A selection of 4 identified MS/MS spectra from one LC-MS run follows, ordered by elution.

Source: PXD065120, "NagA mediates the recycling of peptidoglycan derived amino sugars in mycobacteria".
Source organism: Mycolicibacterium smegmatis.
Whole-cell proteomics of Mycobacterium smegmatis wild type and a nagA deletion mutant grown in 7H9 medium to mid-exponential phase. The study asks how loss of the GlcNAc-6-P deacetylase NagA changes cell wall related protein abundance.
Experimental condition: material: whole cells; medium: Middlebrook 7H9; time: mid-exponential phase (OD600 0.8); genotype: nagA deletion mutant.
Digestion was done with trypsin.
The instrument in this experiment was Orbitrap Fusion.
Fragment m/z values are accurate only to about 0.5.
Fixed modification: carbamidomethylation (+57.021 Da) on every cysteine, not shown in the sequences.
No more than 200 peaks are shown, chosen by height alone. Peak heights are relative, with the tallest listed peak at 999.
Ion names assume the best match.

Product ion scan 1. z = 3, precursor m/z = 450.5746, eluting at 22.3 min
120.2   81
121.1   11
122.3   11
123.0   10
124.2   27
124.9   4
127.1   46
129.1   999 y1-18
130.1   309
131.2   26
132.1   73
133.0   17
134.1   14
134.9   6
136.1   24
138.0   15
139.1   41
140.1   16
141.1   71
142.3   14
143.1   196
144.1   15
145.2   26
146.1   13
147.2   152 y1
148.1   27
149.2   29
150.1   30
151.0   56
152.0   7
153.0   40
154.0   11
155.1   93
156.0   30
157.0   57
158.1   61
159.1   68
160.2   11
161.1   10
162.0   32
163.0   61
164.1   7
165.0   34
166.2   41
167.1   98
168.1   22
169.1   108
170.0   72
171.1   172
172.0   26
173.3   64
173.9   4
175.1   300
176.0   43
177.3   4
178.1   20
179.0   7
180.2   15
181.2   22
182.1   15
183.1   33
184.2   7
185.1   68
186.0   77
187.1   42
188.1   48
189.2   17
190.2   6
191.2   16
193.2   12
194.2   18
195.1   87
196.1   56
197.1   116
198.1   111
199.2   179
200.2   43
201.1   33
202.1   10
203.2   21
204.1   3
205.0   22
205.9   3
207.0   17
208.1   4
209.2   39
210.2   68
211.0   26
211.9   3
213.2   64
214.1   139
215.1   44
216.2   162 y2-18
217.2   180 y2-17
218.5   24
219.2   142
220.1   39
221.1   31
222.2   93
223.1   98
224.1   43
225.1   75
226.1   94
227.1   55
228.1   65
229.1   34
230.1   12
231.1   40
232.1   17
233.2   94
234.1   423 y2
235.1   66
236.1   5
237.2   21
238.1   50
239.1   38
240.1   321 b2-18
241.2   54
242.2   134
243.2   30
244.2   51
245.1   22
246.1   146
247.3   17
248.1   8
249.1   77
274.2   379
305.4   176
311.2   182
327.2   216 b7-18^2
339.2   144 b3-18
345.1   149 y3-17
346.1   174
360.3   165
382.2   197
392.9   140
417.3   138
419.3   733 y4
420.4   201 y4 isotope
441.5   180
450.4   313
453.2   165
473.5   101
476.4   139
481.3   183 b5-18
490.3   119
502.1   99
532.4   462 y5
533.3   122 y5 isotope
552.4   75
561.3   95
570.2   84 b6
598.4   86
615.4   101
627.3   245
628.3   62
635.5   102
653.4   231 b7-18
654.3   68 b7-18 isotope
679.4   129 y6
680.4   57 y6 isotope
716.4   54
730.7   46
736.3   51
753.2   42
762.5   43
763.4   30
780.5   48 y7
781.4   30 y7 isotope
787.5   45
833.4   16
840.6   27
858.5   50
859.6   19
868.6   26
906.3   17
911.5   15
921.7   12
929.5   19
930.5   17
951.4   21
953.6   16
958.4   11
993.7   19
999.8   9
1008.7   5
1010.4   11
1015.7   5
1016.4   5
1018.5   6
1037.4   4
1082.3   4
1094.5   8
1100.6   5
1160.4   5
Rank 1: EKVAAATM(ox)LGQSK
Posterior probability: 99%

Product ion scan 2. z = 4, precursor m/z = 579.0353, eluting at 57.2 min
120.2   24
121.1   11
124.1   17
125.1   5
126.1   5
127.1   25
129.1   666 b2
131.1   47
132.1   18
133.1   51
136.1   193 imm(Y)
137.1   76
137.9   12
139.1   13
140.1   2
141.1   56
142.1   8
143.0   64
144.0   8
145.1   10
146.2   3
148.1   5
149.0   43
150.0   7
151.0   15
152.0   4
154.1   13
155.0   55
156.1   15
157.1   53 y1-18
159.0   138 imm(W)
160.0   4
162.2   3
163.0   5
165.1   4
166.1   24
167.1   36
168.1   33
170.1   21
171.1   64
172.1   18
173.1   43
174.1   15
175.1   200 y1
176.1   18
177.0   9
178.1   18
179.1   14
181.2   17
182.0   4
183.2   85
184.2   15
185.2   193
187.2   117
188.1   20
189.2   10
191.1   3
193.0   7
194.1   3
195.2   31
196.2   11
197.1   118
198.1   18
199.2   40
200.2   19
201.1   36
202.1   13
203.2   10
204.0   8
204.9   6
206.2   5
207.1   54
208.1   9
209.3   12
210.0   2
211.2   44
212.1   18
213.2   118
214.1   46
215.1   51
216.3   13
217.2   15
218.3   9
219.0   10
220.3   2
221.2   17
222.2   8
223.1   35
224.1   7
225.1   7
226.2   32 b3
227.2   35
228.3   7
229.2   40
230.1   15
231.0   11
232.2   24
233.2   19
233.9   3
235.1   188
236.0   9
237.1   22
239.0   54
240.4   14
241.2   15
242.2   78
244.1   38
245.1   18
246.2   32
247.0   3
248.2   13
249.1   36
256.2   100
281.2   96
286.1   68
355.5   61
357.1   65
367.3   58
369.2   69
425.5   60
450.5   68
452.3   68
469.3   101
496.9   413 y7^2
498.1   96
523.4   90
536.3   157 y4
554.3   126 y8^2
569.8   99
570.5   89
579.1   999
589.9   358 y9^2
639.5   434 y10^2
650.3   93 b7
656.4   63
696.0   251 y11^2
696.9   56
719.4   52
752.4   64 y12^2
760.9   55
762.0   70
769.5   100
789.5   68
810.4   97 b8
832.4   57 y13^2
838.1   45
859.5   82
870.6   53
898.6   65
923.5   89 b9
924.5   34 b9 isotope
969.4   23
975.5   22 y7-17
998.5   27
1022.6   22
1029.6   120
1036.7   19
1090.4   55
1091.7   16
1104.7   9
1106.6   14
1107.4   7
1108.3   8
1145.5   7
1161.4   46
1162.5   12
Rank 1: GAPHTADCLLVADWNRPYTR
Posterior probability: 99%

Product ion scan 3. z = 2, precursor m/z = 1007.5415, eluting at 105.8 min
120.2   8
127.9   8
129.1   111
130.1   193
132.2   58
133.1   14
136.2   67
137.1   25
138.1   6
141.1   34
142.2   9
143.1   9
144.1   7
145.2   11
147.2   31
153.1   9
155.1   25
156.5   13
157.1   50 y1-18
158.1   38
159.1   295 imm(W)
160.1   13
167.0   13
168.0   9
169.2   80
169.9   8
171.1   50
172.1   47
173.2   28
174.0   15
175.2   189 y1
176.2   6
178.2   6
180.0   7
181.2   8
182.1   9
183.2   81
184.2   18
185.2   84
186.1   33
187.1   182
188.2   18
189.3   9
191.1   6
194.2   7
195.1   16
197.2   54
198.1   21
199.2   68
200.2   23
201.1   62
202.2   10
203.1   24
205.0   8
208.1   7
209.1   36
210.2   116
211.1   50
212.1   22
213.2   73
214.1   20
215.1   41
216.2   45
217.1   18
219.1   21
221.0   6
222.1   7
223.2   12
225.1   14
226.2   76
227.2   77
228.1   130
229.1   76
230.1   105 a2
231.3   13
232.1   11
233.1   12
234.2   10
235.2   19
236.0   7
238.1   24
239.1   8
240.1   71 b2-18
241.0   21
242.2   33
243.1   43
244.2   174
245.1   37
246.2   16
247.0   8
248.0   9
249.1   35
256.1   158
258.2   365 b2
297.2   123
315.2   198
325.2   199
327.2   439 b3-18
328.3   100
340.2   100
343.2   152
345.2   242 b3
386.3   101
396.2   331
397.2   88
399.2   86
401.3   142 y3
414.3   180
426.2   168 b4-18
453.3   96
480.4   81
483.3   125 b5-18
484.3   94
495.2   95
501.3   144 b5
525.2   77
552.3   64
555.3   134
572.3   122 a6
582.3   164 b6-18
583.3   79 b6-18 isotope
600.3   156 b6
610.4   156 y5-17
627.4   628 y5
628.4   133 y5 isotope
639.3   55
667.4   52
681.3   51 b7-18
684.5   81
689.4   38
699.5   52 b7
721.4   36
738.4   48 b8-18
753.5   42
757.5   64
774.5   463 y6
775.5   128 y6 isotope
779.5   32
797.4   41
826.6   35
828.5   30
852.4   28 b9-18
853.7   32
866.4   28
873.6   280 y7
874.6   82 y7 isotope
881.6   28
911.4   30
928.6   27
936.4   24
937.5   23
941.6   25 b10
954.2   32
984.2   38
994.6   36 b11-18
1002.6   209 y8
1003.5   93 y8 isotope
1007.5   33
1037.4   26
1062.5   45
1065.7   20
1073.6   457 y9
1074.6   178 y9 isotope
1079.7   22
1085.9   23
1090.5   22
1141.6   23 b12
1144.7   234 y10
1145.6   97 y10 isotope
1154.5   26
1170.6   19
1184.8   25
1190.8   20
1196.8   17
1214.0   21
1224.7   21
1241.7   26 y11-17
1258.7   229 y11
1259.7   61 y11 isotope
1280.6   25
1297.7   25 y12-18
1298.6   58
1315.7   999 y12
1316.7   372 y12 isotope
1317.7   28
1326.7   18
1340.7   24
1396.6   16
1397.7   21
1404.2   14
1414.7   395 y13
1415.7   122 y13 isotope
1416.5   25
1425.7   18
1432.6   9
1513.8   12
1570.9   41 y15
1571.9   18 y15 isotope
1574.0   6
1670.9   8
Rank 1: AWSVGVVGNAAEVFPELLR
Posterior probability: 99%

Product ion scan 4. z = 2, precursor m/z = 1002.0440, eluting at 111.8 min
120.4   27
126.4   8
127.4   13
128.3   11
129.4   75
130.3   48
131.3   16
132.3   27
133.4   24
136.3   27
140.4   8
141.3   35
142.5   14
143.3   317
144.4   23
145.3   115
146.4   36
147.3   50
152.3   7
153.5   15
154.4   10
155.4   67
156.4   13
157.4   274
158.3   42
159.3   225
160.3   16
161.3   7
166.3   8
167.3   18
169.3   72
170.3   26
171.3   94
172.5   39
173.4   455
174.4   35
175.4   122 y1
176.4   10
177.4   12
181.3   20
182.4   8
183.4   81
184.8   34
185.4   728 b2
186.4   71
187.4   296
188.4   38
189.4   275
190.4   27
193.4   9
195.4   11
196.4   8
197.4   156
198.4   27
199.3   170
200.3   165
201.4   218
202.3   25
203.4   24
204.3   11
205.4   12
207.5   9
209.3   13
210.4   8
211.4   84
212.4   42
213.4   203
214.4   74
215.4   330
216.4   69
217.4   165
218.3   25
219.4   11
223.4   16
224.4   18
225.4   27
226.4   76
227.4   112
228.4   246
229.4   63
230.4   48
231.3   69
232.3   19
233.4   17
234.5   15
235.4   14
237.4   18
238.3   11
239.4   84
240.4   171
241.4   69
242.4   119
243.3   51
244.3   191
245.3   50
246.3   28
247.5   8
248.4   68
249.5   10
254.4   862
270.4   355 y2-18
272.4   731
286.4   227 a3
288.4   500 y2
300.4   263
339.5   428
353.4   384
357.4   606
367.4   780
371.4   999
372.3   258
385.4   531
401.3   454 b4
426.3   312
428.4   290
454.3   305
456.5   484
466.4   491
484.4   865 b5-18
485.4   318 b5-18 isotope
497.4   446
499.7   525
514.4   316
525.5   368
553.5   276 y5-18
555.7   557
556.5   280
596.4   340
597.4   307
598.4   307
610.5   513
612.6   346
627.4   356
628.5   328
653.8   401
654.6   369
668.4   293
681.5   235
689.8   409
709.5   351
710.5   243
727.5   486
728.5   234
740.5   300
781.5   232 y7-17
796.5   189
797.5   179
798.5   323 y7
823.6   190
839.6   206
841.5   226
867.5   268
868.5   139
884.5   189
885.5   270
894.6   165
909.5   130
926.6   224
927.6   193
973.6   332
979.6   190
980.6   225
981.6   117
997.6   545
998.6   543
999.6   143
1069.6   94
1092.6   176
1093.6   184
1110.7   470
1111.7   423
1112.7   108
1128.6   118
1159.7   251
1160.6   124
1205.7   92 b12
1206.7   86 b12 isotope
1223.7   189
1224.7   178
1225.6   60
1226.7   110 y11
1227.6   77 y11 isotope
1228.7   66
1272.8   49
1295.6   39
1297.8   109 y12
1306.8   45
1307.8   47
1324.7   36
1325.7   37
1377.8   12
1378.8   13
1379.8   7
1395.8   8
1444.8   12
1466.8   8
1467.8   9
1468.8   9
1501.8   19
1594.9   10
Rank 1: ALESTGFADIAENLLAVLR
Posterior probability: 99%